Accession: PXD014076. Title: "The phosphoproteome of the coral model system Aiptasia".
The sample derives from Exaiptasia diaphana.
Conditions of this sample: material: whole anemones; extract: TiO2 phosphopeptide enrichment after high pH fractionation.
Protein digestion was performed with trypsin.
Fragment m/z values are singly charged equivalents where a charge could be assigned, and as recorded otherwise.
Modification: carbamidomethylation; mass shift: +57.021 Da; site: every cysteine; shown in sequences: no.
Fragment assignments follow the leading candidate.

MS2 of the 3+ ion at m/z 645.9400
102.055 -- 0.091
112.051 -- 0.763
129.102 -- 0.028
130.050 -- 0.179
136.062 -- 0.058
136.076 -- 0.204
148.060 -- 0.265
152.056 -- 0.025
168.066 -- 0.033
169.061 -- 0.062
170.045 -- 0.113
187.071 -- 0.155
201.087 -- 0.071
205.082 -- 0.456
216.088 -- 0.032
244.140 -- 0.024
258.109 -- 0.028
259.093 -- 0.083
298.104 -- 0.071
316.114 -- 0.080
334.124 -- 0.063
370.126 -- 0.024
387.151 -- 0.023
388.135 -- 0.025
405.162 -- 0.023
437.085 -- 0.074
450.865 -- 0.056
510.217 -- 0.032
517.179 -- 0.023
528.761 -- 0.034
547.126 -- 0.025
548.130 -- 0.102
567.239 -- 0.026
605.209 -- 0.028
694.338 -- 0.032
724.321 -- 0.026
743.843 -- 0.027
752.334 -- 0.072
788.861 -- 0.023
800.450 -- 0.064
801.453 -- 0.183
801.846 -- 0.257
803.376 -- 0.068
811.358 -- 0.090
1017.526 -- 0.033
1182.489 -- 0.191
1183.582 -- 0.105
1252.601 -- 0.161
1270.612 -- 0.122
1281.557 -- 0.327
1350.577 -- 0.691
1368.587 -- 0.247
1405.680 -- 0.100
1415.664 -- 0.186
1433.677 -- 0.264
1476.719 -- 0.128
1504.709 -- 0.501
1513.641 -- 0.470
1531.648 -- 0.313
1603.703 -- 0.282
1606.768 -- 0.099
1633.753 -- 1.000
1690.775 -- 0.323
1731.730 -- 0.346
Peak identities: y1 +E = 148.06 | y2 +G = 205.08 | y3 +E = 334.12 | y4 +A = 405.16 | b2 +RS = 244.14 | b8++ = 510.22 | b9 +Y = 1182.49 | b10 +V = 1281.56 | b11 +S = 1368.59 | b12 +Y = 1531.65 | b13++ +A = 801.85 | b14 +E = 1731.73 | y1-H2O = 130.05 | y2-H2O = 187.07 | y3-H2O = 316.11 | y4-H2O = 387.15 | b10-H3PO4 = 1183.58 | b11-H3PO4 = 1270.61 | b11-H2O = 1350.58 | b12-H3PO4 = 1433.68 | b12-H2O = 1513.64 | b13-H3PO4 = 1504.71 | b14-H3PO4 = 1633.75 | b15-H3PO4 = 1690.78 | int. AE = 201.09 | int. AEG = 258.11 | imm E = 102.06 | imm Y = 136.08
Sequence: RSSRPHS[Phospho]MYVSYAEGE
Reliability: low
Other contenders: RSS[Phospho]RPHSMYVSYAEGE - very low; RS[Phospho]SRPHSMYVSYAEGE - very low
The fragments leave the site open.
Organism: Exaiptasia diaphana